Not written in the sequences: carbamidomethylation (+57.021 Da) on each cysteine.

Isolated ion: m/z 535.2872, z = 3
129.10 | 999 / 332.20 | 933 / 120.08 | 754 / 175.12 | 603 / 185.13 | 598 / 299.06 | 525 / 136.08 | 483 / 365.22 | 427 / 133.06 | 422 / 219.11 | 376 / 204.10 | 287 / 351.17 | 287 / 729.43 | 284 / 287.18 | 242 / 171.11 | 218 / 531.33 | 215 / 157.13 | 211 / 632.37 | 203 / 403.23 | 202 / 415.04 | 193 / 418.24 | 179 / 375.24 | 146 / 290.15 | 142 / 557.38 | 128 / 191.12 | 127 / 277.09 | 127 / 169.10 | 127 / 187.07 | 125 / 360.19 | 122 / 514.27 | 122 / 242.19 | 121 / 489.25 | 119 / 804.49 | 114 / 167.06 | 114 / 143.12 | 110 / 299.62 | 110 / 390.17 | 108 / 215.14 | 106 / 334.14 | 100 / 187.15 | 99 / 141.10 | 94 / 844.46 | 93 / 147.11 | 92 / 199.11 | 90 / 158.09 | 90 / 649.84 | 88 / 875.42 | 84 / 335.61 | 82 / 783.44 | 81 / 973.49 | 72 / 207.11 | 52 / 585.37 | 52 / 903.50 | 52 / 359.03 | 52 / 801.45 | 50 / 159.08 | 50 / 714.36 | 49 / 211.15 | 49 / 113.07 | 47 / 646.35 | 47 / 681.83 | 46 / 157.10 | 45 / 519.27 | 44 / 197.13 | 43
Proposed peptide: LKM[Oxidation]EIEDPTIKDR 90%
Formula: C68H118N18O24S; Explained intensity: 22%; Bonds covered: 9 of 12; Observed mass: 1602.840 Da
Matched peaks: 158.09 [y1-NH3] | 175.12 [y1] | 242.19 [b2] | 290.15 [y2] | 365.22 [y6^2] | 390.17 [internal-M[Oxidation]EI] | 418.24 [y3] | 531.33 [y4] | 632.37 [y5] | 649.84 [y11-CH4SO^2] | 681.83 [y11^2] | 729.43 [y6] | 844.46 [y7] | 875.42 [b7] | 973.49 [y8]

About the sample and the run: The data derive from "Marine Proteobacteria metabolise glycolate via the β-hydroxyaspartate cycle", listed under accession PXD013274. The biological material was derived from Paracoccus denitrificans PD1222. Sample conditions: strain: PD1222; material: cells; time: mid-exponential phase; extract: SDS lysate, tryptic peptides (SP3). Digestion enzyme: trypsin. Measured on Q Exactive.